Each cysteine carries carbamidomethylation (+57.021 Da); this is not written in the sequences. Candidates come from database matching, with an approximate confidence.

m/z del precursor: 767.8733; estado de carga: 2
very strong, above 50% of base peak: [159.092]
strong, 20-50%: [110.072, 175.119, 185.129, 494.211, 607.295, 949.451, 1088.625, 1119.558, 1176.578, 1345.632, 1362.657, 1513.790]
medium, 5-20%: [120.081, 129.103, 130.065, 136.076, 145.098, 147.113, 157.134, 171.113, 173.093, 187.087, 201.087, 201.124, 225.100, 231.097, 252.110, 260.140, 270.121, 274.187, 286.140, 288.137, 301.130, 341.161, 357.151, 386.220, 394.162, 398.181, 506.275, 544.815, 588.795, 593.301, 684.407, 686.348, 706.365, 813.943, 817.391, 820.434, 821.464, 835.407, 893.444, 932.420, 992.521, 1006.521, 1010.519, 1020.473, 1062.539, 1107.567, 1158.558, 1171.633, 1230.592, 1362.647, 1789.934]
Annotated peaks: 270.121 = y2+, 357.151 = y3+, 494.211 = y4+, 607.295 = y5+, 706.365 = y6+, 835.407 = y7+, 949.451 = y8+, 1062.539 = y9+, 1119.558 = y10+, 1176.578 = y11+, 588.795 = y11++, 1362.657 = y12+, 173.093 = b2+, 252.110 = y2-H2O+, 817.391 = y7-H2O+, 932.420 = y8-NH3+, 1158.558 = y11-H2O+, 1345.632 = y12-NH3+, 341.161 = b3-H2O+, 398.181 = b4-H2O+, 145.098 = a2+, 171.113 = internal-GL, 225.100 = internal-HS, 260.140 = internal-TW-CO, 288.137 = internal-TW, 301.130 = internal-WGG, 110.072 = immonium H, 159.092 = immonium W
Assignment: ATWGGLNEVLHSHN
Confidence in the match: 0.99
Modified residues: none | Calculated monoisotopic mass: 1533.7324 Da | Error: -0.3 ppm | Explained intensity: 58% | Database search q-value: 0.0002 | From protein: 2,3,4,5-tetrahydropyridine-2,6-dicarboxylate N-succinyltransferase (dapD, A0ABY3Z979) | Location: 328-341 | Neutral mass: 1533.732 Da

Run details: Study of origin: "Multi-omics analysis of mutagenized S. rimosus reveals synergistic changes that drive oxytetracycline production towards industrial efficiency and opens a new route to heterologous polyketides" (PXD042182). Sample from Streptomyces rimosus subsp. rimosus. Sample conditions: material: cells. The sample was digested using trypsin. Recorded on Q Exactive HF. Multiply charged fragments may be listed at their singly charged m/z, since the data were charge-deconvoluted.